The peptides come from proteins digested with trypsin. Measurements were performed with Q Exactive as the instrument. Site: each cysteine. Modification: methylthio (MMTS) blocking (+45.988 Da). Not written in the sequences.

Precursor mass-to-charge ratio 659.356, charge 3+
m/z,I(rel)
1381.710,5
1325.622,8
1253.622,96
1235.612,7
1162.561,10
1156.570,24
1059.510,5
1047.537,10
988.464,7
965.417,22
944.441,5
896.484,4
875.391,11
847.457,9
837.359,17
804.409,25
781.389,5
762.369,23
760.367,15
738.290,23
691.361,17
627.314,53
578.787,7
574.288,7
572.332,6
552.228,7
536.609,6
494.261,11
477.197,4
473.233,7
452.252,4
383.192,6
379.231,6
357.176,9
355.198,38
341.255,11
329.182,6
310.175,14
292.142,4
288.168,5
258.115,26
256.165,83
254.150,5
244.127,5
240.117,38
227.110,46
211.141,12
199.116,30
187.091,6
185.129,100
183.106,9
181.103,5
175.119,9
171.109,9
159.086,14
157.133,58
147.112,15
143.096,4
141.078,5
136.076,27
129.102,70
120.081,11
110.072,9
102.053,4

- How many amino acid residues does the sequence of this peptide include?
  It has 17 residues.

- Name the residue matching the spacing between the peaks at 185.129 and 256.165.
  Measured gap 71.036 versus residue mass 71.037: a match to alanine (A).

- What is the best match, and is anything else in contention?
  LAALPEKPPAIDWTYYK (prob. 0.99)

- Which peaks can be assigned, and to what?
  102.053 -> immonium E, 129.102 -> y1-18, 136.076 -> immonium Y, 147.112 -> y1, 157.133 -> a2, 185.129 -> b2, 256.165 -> b3, 310.175 -> y2, 355.198 -> int(PEK), 379.231 -> int(PPAI), 452.252 -> int(PEKP), 494.261 -> int(PPAID), 574.288 -> y4, 578.787 -> y9^2, 627.314 -> y10^2, 691.361 -> y11^2, 760.367 -> y5, 804.409 -> y13^2, 875.391 -> y6, 1059.510 -> y8, 1156.570 -> y9, 1235.612 -> y10-18, 1253.622 -> y10, 1381.710 -> y11